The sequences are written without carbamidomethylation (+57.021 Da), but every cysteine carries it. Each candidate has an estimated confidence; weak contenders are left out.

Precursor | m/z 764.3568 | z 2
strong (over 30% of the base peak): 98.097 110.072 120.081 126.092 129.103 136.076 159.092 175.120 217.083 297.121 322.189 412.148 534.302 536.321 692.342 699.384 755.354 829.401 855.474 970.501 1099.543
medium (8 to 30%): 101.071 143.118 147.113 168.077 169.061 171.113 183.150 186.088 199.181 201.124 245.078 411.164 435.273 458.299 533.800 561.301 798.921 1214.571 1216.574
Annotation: y1 (175.120) | y2 (322.189) | y3 (435.273) | y4 (536.321) | y5 (699.384) | y7 (855.474) | y8 (970.501) | y9 (1099.543) | y10 (1214.571) | b2 (186.088) | b2-H2O (168.077) | b2-NH3 (169.061) | b3-NH3 (297.121) | b4-H2O (411.164) | b4-NH3 (412.148) | a1 (101.071) | p-H2O 2+ (755.354) | int DE-CO (217.083) | int DE (245.078) | imm(F) (120.081) | imm(Y) (136.076)
Sequence: QGQDEDGVYTLFR
Conf.: firm, 99%
Not ruled out: none found
Chemical formula: C66H98N18O24 | Monoisotopic mass: 1526.7001 Da | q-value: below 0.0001 | Measured neutral mass: 1526.699 Da

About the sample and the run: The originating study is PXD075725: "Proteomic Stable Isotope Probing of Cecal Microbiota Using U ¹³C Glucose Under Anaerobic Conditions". Sample conditions: organism: mouse cecal microbiota; treatment: 100% U-13C glucose labelling; medium: deoxygenated M9 medium with 0.3 g/L sodium thioglycolate; setting: anaerobic incubation. The protein sample was treated with trypsin for digestion. Recorded with HCD fragmentation (instrument: Orbitrap Fusion Lumos).